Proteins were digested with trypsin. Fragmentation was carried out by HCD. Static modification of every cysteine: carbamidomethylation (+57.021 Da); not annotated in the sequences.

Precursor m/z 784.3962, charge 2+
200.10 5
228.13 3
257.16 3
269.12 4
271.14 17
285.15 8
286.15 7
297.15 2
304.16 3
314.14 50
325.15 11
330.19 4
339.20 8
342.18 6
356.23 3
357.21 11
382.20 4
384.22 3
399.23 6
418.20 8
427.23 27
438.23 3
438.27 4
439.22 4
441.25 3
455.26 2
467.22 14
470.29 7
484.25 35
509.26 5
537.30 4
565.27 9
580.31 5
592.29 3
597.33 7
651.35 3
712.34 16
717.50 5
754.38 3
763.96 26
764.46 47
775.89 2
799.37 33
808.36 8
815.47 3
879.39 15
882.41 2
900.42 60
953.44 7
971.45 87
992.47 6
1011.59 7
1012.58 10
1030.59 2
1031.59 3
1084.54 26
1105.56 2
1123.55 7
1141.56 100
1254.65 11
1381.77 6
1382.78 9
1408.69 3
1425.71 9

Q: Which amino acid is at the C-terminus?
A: Arginine, R.

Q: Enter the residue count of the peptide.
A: It has 14 residues.

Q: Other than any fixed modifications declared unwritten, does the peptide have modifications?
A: Yep: carbamylation on the N-terminus.

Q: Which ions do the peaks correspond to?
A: y2 304.16, y3 418.20, y4 565.27, y5 712.34, y6 799.37, y7 900.42, y8 971.45, y9 1084.54, y10 1141.56, y11 1254.65, y13 1425.71, b2 200.10, b3 314.14, b4 427.23, b5 484.25, b6 597.33, y7-H2O 882.41, y8-H2O 953.44, y10-H2O 1123.55, y13-NH3 1408.69, b5-NH3 467.22, b6-NH3 580.31, b7-NH3 651.35, a3 286.15, a4 399.23, p-NH3 2+ 775.89, internal NL 228.13, internal GNL 285.15, internal GNLG 342.18

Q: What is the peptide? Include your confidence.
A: [+43.0058]-VGNLGLATSFFNER, 99%

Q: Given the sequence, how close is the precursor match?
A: Theoretical m/z = 784.3968, thus error = -0.8 ppm.